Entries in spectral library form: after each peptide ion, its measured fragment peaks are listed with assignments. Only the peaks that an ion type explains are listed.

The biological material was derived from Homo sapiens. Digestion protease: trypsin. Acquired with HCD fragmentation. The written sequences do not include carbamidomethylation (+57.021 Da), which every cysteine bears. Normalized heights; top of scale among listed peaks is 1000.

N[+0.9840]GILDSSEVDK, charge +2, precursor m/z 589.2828
(129.102 : 230) "y_1-H2O+"
(130.086 : 74) "y_1-NH3+"
(145.060 : 58) "a_2+"
(147.112 : 138) "y_1+"
(173.056 : 120) "b_2+"
(175.071 : 41) "internal SS"
(201.123 : 80) "internal LD-CO"
(217.082 : 82) "internal SE"
(229.118 : 97) "internal LD"
(258.145 : 412) "a_3+"
(262.139 : 310) "y_2+"
(286.139 : 363) "b_3+"
(304.114 : 69) "internal SSE"
(316.150 : 91) "internal LDS"
(342.202 : 53) "internal ILD"
(344.144 : 41) "internal EVD"
(361.207 : 275) "y_3+"
(371.228 : 113) "a_4+"
(399.221 : 44) "b_4+"
(403.180 : 48) "internal LDSS"
(419.140 : 201) "internal DSSE"
(490.250 : 88) "y_4+"
(577.283 : 131) "y_5+"
(664.313 : 418) "y_6+"
(761.328 : 71) "y_7-H2O+"
(779.341 : 1000) "y_7+"
(874.407 : 53) "y_8-H2O+"
(892.424 : 967) "y_8+"
Reliability: 0.99